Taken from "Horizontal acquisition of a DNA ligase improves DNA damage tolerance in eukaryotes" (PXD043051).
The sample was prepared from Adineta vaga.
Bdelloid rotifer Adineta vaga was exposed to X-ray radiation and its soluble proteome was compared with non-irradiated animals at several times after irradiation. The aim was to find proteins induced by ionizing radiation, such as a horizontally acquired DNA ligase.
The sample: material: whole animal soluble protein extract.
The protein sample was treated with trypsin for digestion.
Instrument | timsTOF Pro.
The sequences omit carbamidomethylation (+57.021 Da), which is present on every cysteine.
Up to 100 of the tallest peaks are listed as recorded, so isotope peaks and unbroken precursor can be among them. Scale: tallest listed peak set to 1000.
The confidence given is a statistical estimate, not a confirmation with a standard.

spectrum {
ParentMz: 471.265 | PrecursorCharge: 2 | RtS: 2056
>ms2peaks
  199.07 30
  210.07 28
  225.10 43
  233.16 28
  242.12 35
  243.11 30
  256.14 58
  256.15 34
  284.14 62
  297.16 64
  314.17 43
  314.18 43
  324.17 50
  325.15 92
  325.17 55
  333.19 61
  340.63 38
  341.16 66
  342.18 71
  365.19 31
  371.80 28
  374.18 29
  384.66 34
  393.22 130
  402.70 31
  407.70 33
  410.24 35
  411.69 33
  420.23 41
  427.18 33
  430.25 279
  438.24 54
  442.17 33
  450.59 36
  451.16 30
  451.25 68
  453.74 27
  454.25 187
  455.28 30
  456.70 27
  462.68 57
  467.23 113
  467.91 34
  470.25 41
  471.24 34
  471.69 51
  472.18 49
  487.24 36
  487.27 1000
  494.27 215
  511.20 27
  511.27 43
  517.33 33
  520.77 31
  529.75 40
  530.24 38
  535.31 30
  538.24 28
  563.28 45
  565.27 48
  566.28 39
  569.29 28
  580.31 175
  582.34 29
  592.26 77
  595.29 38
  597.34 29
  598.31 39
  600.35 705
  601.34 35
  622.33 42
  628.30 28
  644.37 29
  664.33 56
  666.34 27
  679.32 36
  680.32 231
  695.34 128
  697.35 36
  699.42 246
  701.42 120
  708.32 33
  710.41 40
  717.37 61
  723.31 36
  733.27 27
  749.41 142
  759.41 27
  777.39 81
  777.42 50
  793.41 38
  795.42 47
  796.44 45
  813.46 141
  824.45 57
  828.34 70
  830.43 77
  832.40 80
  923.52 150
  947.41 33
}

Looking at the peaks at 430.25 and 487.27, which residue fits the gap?
It works out to 57.02, which fits glycine (G) (residue mass 57.02).

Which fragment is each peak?
y2 +WK at 333.19, y3 +P at 430.25, y4 +G at 487.27, y5 +I at 600.35, y6 +V at 699.42, y7 +N at 813.46, b2 +QN at 243.11, b3 +V at 342.18, b7 at 795.42, y7-NH3 at 796.44, b2-H2O at 225.10, b3-H2O at 324.17, b3-NH3 at 325.15, b4-NH3 at 438.24, b5-H2O at 494.27, a3 at 314.18, PW internal at 284.14, GPW internal at 341.16, IGPW internal at 454.25

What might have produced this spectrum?
QNVIGPWK (99%)

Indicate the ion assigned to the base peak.
The m/z 487.27 peak is y4, meaning the last 4 residues (GPWK), charge 1+.

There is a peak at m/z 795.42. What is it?
m/z 795.42 is due to b7, that is, the first 7 residues (QNVIGPW), charge 1+.

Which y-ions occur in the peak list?
y2, y3, y4, y5, y6 and y7.